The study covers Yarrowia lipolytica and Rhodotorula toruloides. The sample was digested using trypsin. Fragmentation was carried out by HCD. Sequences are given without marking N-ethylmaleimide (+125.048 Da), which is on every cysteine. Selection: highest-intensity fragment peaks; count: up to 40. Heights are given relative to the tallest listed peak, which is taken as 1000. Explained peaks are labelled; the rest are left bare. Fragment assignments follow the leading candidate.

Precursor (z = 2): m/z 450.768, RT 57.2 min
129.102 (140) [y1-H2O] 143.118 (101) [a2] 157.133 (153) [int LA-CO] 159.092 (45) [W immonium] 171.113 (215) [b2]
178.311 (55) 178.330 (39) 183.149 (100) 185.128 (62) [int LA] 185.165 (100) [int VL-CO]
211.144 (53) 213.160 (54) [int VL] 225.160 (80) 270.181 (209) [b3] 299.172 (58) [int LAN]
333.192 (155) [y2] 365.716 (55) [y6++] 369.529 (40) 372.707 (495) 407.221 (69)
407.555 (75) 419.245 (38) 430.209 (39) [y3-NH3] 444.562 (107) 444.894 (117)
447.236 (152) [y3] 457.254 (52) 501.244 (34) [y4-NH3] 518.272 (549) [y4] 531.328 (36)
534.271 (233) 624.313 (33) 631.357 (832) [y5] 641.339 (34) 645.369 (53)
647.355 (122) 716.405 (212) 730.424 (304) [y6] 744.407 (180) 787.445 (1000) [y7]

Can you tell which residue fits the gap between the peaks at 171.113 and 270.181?
They sit 99.068 apart, and that matches valine (V) (residue mass 99.068).

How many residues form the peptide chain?
It has 8 residues.

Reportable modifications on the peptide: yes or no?
Negative.

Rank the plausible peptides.
LGVLANWK, 99%

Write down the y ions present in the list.
y2, y3, y4, y5, y6 and y7.

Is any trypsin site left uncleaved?
It has none.

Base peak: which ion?
For m/z 787.445, the assignment is y7: the last 7 residues (GVLANWK), charge 1+.